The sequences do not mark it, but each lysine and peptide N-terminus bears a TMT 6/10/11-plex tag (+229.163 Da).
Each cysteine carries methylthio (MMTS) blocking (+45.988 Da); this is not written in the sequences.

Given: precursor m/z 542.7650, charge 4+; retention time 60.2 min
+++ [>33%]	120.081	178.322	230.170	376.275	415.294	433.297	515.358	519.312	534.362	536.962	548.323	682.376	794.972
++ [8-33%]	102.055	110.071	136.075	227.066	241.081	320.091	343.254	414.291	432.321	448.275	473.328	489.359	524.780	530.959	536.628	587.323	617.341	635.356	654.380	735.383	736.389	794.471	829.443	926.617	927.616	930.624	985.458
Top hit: FAAYFQQGDM[+15.9949]ESN[+0.9840]GK (0.99)
Calculated mass: 2167.0298 Da; Precursor error: +0.5 ppm; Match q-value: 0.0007; Protein match: Glucose-6-phosphate isomerase (Gpi, P06745); Protein positions: 348-362; Precursor neutral mass: 2167.031 Da
Peak assignments: 102.06 imm. E; 120.08 imm. F; 136.08 imm. Y; 230.17 intact tag; 320.09 int. GDM[+15.9949]; 376.28 y1+; 433.30 y2+; 448.28 b2+; 519.31 b3+; 548.32 y3+; 617.34 y4-H2O+; 635.36 y4+; 654.38 a4+; 682.38 b4+; 829.44 b5+

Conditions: The material is from Mus musculus. Conditions of this sample: strain: C57BL/6J; material: quadriceps muscle; extract: TiO2 phosphopeptide enrichment (acetyl-lysine flow-through); sex: female; mixed groups: young, aged, aged + Corylin, pooled reference. The proteins had been digested by trypsin. Recorded on Orbitrap Fusion Lumos.